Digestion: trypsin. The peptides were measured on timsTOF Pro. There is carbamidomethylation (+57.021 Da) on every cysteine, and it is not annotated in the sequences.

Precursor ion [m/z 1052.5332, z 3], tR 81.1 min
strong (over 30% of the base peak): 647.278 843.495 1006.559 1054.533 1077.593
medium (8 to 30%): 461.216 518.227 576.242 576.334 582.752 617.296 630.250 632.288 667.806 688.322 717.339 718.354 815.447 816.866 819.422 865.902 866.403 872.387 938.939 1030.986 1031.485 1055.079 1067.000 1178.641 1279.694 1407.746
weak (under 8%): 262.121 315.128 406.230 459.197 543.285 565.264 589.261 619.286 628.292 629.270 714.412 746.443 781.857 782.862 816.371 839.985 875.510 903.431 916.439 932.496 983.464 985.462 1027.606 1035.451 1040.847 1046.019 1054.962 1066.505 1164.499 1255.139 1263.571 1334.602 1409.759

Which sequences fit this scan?
1. FNAQDAPQYEVAVESVGATTAYPGLGISATK 0.90

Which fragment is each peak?
262.121 [b2], 315.128 [int AQD], 406.230 [y4], 461.216 [b4], 518.227 [int PQYE], 576.242 [b5], 576.334 [y6], 617.296 [int PQYEV], 619.286 [a6], 629.270 [b6-H2O], 630.250 [b6-NH3], 647.278 [b6], 746.443 [y8], 843.495 [y9], 872.387 [b8], 1006.559 [y10], 1035.451 [b9], 1077.593 [y11], 1164.499 [b10], 1178.641 [y12], 1255.139 [y25++], 1263.571 [b11], 1279.694 [y13], 1334.602 [b12], 1407.746 [y15]